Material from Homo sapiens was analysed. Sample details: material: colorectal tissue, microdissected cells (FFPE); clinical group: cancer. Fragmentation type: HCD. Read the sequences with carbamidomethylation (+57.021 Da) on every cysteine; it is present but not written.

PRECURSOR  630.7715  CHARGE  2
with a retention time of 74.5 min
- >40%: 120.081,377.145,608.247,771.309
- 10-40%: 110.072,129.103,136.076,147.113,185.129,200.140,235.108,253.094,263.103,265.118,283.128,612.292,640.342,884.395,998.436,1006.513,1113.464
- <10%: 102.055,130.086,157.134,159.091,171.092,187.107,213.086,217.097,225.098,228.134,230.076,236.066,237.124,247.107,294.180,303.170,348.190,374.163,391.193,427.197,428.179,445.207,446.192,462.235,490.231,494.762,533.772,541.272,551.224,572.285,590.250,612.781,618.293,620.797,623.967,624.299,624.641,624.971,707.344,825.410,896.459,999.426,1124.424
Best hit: FDNLYGCRES
Assignment confidence: confident
Modified residues: only the fixed ones
Chemical formula: C53H77N15O19S
Bond coverage: 7 of 9
From protein: Adenosylhomocysteinase (AHCY, P23526)
Location: 189-198
Ions assigned: 102.055: Imm-E; 120.081: Imm-F; 136.076: Imm-Y; 200.140: int(NL-CO); 228.134: int(NL); 230.076: int(DN); 235.108: a2+; 263.103: b2+; 374.163: y3-NH3+; 377.145: b3+; 391.193: y3+; 462.235: a4+; 490.231: b4+; 551.224: y4+; 608.247: y5+; 771.309: y6+; 884.395: y7+; 998.436: y8+; 1113.464: y9+